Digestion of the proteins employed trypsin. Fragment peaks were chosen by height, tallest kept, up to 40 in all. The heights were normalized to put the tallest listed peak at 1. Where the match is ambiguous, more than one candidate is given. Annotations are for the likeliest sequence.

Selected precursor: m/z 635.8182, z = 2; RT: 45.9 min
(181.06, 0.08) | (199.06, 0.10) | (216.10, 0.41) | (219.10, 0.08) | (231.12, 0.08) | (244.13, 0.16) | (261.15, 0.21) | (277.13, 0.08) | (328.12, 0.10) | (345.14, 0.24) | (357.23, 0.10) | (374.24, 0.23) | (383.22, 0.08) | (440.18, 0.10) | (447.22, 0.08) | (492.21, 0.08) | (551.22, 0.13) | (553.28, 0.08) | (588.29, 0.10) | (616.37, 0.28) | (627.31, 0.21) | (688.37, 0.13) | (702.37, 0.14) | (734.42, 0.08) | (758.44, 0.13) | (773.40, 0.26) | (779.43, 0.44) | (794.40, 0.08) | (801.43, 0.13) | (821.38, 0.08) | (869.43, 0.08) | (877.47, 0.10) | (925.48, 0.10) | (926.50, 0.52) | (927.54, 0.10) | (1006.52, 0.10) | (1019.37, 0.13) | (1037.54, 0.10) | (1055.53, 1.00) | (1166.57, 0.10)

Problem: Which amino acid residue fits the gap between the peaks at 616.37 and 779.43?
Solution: With a residue mass of 163.06, tyrosine (Y) matches the gap of 163.06.

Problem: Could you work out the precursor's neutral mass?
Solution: Neutral mass = 2 × (m/z − 1.00728) = 1269.622 Da.

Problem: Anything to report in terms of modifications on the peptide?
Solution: No, none to report.

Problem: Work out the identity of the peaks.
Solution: 216.10 is b(2) | 244.13 is y(2)-NH3 | 328.12 is b(3)-NH3 | 345.14 is b(3) | 374.24 is y(3) | 440.18 is EFY internal | 492.21 is b(4) | 616.37 is y(5) | 627.31 is parent-NH3²⁺ | 779.43 is y(6) | 926.50 is y(7) | 1037.54 is y(8)-H2O | 1055.53 is y(8) | 1166.57 is y(9)-NH3

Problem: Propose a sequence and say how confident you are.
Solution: SQEFYELLNK
Match confidence: 0.99
Other candidates: nothing close

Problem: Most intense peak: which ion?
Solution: That's y(8) at m/z 1055.53, in other words the last 8 residues (EFYELLNK), charge 1+.

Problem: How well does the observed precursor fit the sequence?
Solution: Theoretical m/z = 635.8193, thus error = -1.8 ppm.

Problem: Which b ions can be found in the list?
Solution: b2, b3 and b4.